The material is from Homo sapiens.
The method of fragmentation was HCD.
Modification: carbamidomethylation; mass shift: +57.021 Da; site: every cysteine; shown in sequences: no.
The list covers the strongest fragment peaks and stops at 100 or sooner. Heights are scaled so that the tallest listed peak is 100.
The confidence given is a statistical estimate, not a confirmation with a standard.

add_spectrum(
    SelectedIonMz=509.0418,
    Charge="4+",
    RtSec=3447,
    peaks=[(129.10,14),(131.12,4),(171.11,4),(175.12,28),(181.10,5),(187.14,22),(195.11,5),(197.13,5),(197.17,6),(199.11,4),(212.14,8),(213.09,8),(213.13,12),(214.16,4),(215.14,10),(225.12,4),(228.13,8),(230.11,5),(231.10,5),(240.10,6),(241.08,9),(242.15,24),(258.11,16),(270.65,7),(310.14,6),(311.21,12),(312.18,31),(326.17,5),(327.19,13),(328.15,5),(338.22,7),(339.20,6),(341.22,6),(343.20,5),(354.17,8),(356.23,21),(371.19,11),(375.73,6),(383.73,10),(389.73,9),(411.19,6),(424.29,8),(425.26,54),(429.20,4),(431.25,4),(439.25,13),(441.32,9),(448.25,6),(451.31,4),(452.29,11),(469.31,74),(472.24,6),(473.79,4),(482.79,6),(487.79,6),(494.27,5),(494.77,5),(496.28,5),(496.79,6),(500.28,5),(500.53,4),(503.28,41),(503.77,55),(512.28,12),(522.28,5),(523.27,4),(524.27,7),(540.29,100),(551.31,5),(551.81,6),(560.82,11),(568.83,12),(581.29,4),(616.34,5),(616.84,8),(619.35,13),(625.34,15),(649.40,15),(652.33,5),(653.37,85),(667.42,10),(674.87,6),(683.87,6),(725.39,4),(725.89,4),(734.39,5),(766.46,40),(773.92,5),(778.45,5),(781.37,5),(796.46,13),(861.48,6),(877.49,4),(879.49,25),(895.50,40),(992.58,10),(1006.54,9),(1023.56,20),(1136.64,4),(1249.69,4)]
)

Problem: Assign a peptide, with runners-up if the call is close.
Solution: KVQLPTETLQELLDLHR [99%]

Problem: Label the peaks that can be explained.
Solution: 171.11 int. PT-CO | 175.12 y(1) | 181.10 int. PT-H2O | 187.14 int. TL-CO | 197.13 int. TL-H2O | 199.11 int. PT | 213.09 int. TE-H2O | 213.13 y(3)^2 | 214.16 int. QL-CO | 215.14 int. TL | 228.13 int. VQ | 230.11 int. QE-CO | 231.10 int. TE | 240.10 int. QE-H2O | 242.15 int. QL | 258.11 int. QE | 270.65 y(4)^2 | 310.14 int. PTE-H2O | 312.18 y(2) | 327.19 y(5)^2 | 328.15 int. PTE | 338.22 b(3)-H2O | 339.20 b(3)-NH3 | 341.22 int. VQL | 343.20 int. TLQ | 356.23 b(3) | 371.19 int. LQE | 383.73 y(6)^2 | 389.73 b(7)-H2O^2 | 425.26 y(3) | 429.20 int. PTET | 439.25 y(7)-H2O^2 | 441.32 a(4) | 448.25 y(7)^2 | 451.31 b(4)-H2O | 452.29 b(4)-NH3 | 469.31 b(4) | 472.24 int. ETLQ | 496.79 b(9)-H2O^2 | 503.28 y(8)-H2O^2 | 503.77 y(8)-NH3^2 | 512.28 y(8)^2 | 522.28 y(13)^3 | 523.27 y(4)-NH3 | 540.29 y(4) | 560.82 b(10)-H2O^2 | 568.83 y(9)^2 | 619.35 y(10)^2 | 625.34 b(11)-H2O^2 | 649.40 b(6)-H2O | 653.37 y(5) | 667.42 b(6) | 674.87 y(11)-H2O^2 | 683.87 y(11)^2 | 725.39 y(12)-H2O^2 | 725.89 y(12)-H2O^2 13C | 734.39 y(12)^2 | 766.46 y(6) | 773.92 y(13)-H2O^2 | 778.45 b(7)-H2O | 796.46 b(7) | 861.48 b(15)^2 | 877.49 y(7)-H2O | 879.49 b(8)-H2O | 895.50 y(7) | 992.58 b(9)-H2O | 1006.54 y(8)-NH3 | 1023.56 y(8) | 1136.64 y(9) | 1249.69 b(11)-H2O

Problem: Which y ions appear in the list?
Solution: y1, y2, y3, y4, y5, y6, y7, y8, y9, y10, y11, y12 and y13.

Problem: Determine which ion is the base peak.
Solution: The ion y(4) gives the peak at m/z 540.29; it corresponds to the last 4 residues (DLHR), charge 1+.

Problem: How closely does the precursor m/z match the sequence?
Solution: Referenced to the computed m/z of 509.0402, the error is +3.1 ppm.

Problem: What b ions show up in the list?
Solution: b3, b4, b6, b7 and b15.